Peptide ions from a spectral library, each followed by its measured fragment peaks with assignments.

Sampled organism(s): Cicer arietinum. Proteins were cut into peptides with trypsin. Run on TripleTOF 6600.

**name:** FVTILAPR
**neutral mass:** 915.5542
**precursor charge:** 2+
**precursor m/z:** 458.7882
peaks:
1. picco 120.080: 26 = F immonium
2. picco 121.080: 3
3. picco 129.104: 3
4. picco 147.111: 9
5. picco 175.118: 5 = y1
6. picco 187.144: 6 = internal TI-CO
7. picco 197.128: 9 = internal TI-H2O
8. picco 215.139: 20 = internal TI
9. picco 219.148: 28 = a2
10. picco 225.122: 8
11. picco 243.134: 8
12. picco 247.140: 11 = b2
13. picco 260.202: 8
14. picco 272.173: 7 = y2
15. picco 326.177: 6 = y3-NH3
16. picco 330.184: 11 = b3-H2O
17. picco 343.206: 11 = y3
18. picco 348.189: 8 = b3
19. picco 373.282: 11
20. picco 377.181: 8
21. picco 395.191: 11
22. picco 413.202: 5
23. picco 431.776: 5
24. picco 456.291: 35 = y4
25. picco 486.363: 15
26. picco 526.281: 6
27. picco 557.246: 3
28. picco 569.369: 14 = y5
29. picco 587.414: 17
30. picco 621.373: 3
31. picco 652.409: 3 = y6-H2O
32. picco 670.425: 100 = y6
33. picco 674.441: 26
34. picco 680.351: 2
35. picco 680.402: 2
36. picco 702.394: 2
37. picco 702.453: 2
38. picco 769.491: 3 = y7
39. picco 787.521: 3
40. picco 803.413: 3
41. picco 870.495: 1
42. picco 1041.759: 1
43. picco 1147.637: 1
44. picco 1525.714: 1
$$$$
Confidence: 0.90

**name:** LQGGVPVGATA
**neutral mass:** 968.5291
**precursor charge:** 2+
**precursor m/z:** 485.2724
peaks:
1. picco 131.118: 23
2. picco 145.097: 6
3. picco 169.134: 22 = internal VP-CO
4. picco 173.092: 27 = y2-H2O
5. picco 186.087: 6 = internal QG
6. picco 191.103: 100 = y2
7. picco 197.129: 14 = internal VP
8. picco 208.097: 7
9. picco 212.103: 7 = internal GAT-H2O
10. picco 214.119: 12 = internal GGV
11. picco 225.123: 19 = b2-NH3
12. picco 230.113: 15 = internal GAT
13. picco 242.150: 46 = b2
14. picco 243.109: 6 = internal QGG
15. picco 244.129: 11 = y3-H2O
16. picco 254.150: 25 = internal GVP
17. picco 276.661: 10
18. picco 296.195: 5 = internal VPV
19. picco 297.156: 17
20. picco 297.193: 12
21. picco 299.172: 6 = b3
22. picco 299.207: 6
23. picco 301.151: 39 = y4-H2O
24. picco 311.170: 9 = internal GGVP
25. picco 314.183: 6
26. picco 324.166: 6
27. picco 325.149: 17
28. picco 325.187: 33 = internal PVGA
29. picco 327.201: 18
30. picco 342.177: 20 = internal QGGV
31. picco 356.194: 11 = b4
32. picco 408.224: 13
33. picco 410.239: 23
34. picco 410.717: 7
35. picco 426.232: 22 = internal PVGAT
36. picco 427.265: 25 = a5
37. picco 437.248: 5 = b5-H2O
38. picco 438.233: 9 = b5-NH3
39. picco 438.271: 13
40. picco 455.261: 50 = b5
41. picco 476.266: 10 = parent-H2O++
42. picco 481.278: 5
43. picco 495.295: 6
44. picco 497.272: 54 = y6-H2O
45. picco 515.282: 58 = y6
46. picco 521.273: 7
47. picco 538.297: 12
48. picco 552.314: 26 = b6
49. picco 566.325: 10
50. picco 583.319: 6
51. picco 609.336: 5
52. picco 623.383: 11 = a7
53. picco 639.343: 11
54. picco 651.381: 24 = b7
55. picco 680.375: 22
56. picco 708.402: 62
57. picco 708.405: 21 = b8
58. picco 710.380: 39 = y9-H2O
59. picco 751.446: 20 = a9
60. picco 761.432: 8 = b9-H2O
61. picco 779.440: 92 = b9
62. picco 880.485: 6 = b10
63. picco 880.493: 5
64. picco 933.510: 13
$$$$
Confidence: 0.99

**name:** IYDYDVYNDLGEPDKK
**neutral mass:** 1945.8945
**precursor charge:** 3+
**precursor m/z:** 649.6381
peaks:
1. picco 129.101: 19 = y1-H2O
2. picco 130.084: 8 = y1-NH3
3. picco 133.085: 8
4. picco 136.077: 82 = Y immonium
5. picco 147.116: 8
6. picco 155.115: 8
7. picco 183.117: 8
8. picco 187.106: 8 = y3-NH3++
9. picco 200.139: 42
10. picco 233.095: 12
11. picco 233.167: 15
12. picco 249.159: 100 = a2
13. picco 251.101: 48 = internal YD-CO
14. picco 261.158: 12
15. picco 275.208: 42 = y2
16. picco 277.157: 23 = b2
17. picco 279.098: 46 = internal YD
18. picco 341.181: 12 = internal PDK
19. picco 392.183: 19 = b3
20. picco 394.124: 81 = internal DYD
21. picco 465.199: 17
22. picco 487.291: 77 = y4
23. picco 493.185: 15
24. picco 494.203: 8
25. picco 557.189: 16 = internal YDYD
26. picco 639.328: 15 = y11++
27. picco 641.402: 23
28. picco 657.241: 12
29. picco 670.265: 15 = b5
30. picco 673.360: 46 = y6
31. picco 728.421: 12
32. picco 778.366: 12 = y13++
33. picco 786.422: 19 = y7
34. picco 795.435: 12
35. picco 827.356: 15 = y14-NH3++
36. picco 901.457: 8 = y8
37. picco 902.487: 12
38. picco 917.913: 26
39. picco 958.514: 19
40. picco 997.490: 10 = y9-H2O
41. picco 999.421: 8
42. picco 1015.514: 23 = y9
43. picco 1049.401: 8
44. picco 1068.516: 8
45. picco 1071.599: 23
46. picco 1081.537: 4
47. picco 1081.625: 4
48. picco 1084.586: 8
49. picco 1160.556: 8 = y10-H2O
50. picco 1161.456: 4 = b9
51. picco 1161.523: 8 = y10-NH3
52. picco 1161.604: 4
53. picco 1178.563: 38 = y10
54. picco 1264.539: 3
55. picco 1277.645: 12 = y11
56. picco 1347.571: 8
57. picco 1392.677: 12 = y12
58. picco 1517.643: 3
59. picco 1538.716: 3 = y13-NH3
60. picco 1542.723: 3
61. picco 1556.704: 3
62. picco 1670.748: 42 = y14
63. picco 1833.823: 19 = y15
$$$$
Confidence: 0.99

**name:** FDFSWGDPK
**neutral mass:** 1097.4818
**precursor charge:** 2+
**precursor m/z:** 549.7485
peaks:
1. picco 120.080: 74 = F immonium
2. picco 147.112: 8 = y1
3. picco 157.128: 8
4. picco 158.094: 8
5. picco 159.091: 19 = W immonium
6. picco 171.065: 4
7. picco 171.091: 4
8. picco 171.118: 4
9. picco 183.151: 19
10. picco 211.145: 27
11. picco 217.094: 8
12. picco 235.108: 19 = a2
13. picco 244.166: 82 = y2
14. picco 256.139: 8
15. picco 263.107: 19 = b2
16. picco 284.138: 43
17. picco 359.199: 8 = y3
18. picco 383.199: 8
19. picco 387.279: 8
20. picco 410.172: 8 = b3
21. picco 416.216: 12 = y4
22. picco 428.243: 8
23. picco 435.751: 8
24. picco 444.260: 12
25. picco 446.166: 8 = internal SWGD
26. picco 474.312: 12
27. picco 501.174: 4
28. picco 593.246: 10
29. picco 602.302: 16 = y5
30. picco 602.362: 39
31. picco 689.325: 12 = y6
32. picco 701.428: 74
33. picco 702.422: 8
34. picco 724.897: 12
35. picco 826.464: 4
36. picco 826.521: 8
37. picco 836.387: 35 = y7
38. picco 879.529: 3
39. picco 887.506: 100
40. picco 897.392: 3
41. picco 898.579: 3
42. picco 951.412: 8 = y8
43. picco 951.469: 8
44. picco 955.506: 8
45. picco 984.557: 31
46. picco 984.562: 19
47. picco 1037.514: 3
48. picco 1097.641: 51
49. picco 1187.590: 3
$$$$
Confidence: 0.99